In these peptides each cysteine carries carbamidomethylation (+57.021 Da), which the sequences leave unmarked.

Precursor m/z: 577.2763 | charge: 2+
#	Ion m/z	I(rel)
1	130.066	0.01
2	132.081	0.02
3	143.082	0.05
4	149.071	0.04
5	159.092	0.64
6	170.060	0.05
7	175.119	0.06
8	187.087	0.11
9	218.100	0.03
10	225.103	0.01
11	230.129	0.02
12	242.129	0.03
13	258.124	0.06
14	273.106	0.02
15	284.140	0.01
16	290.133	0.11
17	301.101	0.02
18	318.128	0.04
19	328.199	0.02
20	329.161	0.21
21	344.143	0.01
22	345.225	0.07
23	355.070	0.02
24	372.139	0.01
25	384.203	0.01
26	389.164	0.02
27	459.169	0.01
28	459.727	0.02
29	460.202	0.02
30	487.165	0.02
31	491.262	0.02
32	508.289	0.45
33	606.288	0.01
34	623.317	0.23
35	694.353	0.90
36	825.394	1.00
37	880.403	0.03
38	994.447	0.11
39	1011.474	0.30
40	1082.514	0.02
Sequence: AAWMADYGIR
Estimated probability: 99%
Modified residues: none; Elemental formula: C52H76N14O14S; Mass error: -0.5 ppm; Explained intensity: 90%; Organism: Trichoplusia ni; Neutral mass: 1152.538 Da; Residues whose order the peaks leave open: G8-I9
Assigned peaks:
mz,ion
825.394,y7
694.353,y6
159.092,immonium W
508.289,y4
1011.474,y8
623.317,y5
329.161,b3
994.447,y8-NH3
290.133,int(WM-CO)
345.225,y3
258.124,int(AW)
175.119,y1
143.082,b2
318.128,int(WM)
460.202,b4
230.129,int(AW-CO)
1082.514,y9
389.164,int(AWM)
328.199,y3-NH3
491.262,y4-NH3
606.288,y5-NH3

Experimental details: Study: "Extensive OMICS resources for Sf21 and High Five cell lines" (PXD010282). Organisms in this study: Spodoptera frugiperda and Trichoplusia ni. Sample details: strain: High Five; material: cells; extract: tryptic peptides, high pH reversed-phase prefractionated; method: MaxQuant Andromeda peak list, HCD FTMS. The proteins were cleaved with trypsin. The peak lists were processed by MaxQuant, which moves fragments of known charge to their 1+ m/z.